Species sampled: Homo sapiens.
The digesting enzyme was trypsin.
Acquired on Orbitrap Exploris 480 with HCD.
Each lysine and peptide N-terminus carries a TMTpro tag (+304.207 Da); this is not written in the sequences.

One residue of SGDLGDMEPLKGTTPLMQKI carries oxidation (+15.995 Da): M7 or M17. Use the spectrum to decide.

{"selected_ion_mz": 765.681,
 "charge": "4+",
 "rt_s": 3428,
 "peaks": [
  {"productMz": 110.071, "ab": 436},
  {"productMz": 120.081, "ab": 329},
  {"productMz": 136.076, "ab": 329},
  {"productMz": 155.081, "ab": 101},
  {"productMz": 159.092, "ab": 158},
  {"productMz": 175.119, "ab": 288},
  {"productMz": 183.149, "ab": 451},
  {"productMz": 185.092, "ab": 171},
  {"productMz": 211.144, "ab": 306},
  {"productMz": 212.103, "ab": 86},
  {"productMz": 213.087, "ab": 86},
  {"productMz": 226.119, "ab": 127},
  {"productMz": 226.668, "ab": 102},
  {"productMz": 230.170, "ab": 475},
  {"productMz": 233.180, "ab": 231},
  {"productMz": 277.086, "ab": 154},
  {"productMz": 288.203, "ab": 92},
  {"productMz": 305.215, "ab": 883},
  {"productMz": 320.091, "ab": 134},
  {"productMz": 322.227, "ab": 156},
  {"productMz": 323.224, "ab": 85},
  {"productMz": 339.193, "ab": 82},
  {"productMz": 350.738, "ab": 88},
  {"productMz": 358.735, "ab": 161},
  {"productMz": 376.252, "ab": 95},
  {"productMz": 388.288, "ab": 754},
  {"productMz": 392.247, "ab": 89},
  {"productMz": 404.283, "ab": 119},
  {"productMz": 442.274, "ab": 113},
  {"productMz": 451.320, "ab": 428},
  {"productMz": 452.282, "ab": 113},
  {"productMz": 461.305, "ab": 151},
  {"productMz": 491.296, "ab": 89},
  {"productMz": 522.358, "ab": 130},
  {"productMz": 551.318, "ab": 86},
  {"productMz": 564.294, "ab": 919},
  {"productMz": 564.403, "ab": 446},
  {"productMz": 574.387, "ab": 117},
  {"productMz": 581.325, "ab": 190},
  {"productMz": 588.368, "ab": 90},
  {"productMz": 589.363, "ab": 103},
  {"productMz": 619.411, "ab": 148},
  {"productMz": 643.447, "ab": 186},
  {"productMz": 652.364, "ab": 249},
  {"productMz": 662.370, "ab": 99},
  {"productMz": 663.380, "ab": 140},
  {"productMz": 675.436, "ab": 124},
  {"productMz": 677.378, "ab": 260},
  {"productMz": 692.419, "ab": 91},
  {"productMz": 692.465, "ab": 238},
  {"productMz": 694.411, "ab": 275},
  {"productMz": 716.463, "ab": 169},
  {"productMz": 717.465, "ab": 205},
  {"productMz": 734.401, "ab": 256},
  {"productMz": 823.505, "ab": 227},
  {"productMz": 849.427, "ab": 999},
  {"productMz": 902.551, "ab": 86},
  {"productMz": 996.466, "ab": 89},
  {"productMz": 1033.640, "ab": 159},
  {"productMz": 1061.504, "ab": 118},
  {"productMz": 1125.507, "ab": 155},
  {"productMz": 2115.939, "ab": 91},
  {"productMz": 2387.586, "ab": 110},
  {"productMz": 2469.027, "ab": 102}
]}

The peptide is SGDLGDM(+15.99)EPLKGTTPLMQKI, with the modification on M7. The observation of y4 at 823.505, y6 at 1033.640 and b8 at 1125.507 is consistent with M7 and inconsistent with M17.

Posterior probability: 99%
What each peak is: [(564.403, "y2"), (692.465, "y3"), (823.505, "y4"), (1033.640, "y6"), (392.247, "b1"), (564.294, "b3"), (677.378, "b4"), (734.401, "b5"), (849.427, "b6"), (996.466, "b7"), (1125.507, "b8"), (675.436, "y3-NH3"), (1061.504, "b8-CH4SO"), (320.091, "internal-GDM(+15.99)"), (643.447, "internal-PLK"), (902.551, "internal-PLMQK"), (305.215, "cleaved tag")]